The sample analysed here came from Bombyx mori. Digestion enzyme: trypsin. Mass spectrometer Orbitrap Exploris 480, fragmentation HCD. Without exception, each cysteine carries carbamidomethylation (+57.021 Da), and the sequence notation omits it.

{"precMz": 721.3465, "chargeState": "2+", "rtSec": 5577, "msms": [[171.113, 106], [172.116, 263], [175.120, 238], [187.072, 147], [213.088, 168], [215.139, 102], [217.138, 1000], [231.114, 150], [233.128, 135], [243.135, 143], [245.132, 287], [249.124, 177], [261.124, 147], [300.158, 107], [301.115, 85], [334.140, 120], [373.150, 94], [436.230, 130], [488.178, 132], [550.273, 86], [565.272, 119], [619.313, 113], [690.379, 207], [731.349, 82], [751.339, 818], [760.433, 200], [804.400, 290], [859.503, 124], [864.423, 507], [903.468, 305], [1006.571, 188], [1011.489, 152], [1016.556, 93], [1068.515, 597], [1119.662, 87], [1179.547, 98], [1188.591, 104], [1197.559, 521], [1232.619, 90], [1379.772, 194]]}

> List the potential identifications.
MLEGFIGEENFR (confidence 99%)

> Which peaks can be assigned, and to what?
{"175.120": "y1", "436.230": "y3", "565.272": "y4", "751.339": "y6", "864.423": "y7", "1011.489": "y8", "1068.515": "y9", "1197.559": "y10", "245.132": "b2", "1179.547": "y10-H2O", "217.138": "a2", "171.113": "int IG", "187.072": "int EG", "215.139": "int LE-CO", "243.135": "int LE", "300.158": "int LEG", "334.140": "int EGF"}

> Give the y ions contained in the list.
y1, y3, y4, y6, y7, y8, y9 and y10.

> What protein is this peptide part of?
Aminopeptidase (101744117, A0A8R1WJ70), residues 464 to 475.

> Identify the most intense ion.
The peak at m/z 217.138 comes from a2, that is, the first 2 residues (ML), charge 1+, minus CO.

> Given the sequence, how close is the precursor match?
That is an error of +5.3 ppm, since the calculated m/z is 721.3427.